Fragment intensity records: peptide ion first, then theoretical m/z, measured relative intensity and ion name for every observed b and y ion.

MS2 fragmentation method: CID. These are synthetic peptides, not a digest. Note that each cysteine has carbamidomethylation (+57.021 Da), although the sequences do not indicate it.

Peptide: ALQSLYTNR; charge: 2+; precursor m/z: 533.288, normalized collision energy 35
185.128	40	b2
289.162	70	y2
313.187	100	b3
390.210	240	y3
400.219	70	b4
441.227	539	y7²⁺
497.769	30	y8²⁺
513.303	410	b5
553.273	999	y4
666.357	120	y5
676.366	150	b6
753.389	440	y6
777.414	40	b7
881.448	140	y7
891.457	10	b8

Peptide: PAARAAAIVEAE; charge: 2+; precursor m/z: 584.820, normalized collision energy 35
219.098	120	y2
305.177	10	b7²⁺
348.140	80	y3
361.719	60	b8²⁺
396.235	20	b4
411.253	110	b9²⁺
447.209	220	y4
467.272	40	b5
475.775	799	b10²⁺
500.775	20	y10²⁺
511.293	999	b11²⁺
536.293	30	y11²⁺
538.310	90	b6
560.293	50	y5
609.347	100	b7
631.330	30	y6
722.431	549	b8
821.499	490	b9
950.542	240	b10
1000.542	10	y10
1021.579	50	b11

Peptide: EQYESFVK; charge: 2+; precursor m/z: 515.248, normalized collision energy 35
147.113	40	y1
240.644	30	y4²⁺
246.181	90	y2
258.108	40	b2
386.697	110	y6²⁺
393.250	220	y3
450.727	20	y7²⁺
480.282	999	y4
609.324	370	y5
772.388	509	y6
883.383	20	b7

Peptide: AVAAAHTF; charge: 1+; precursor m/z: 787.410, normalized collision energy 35
313.187	20	b4
384.224	50	b5
404.193	290	y3
475.230	80	y4
521.283	679	b6
546.267	120	y5
617.304	170	y6
622.331	999	b7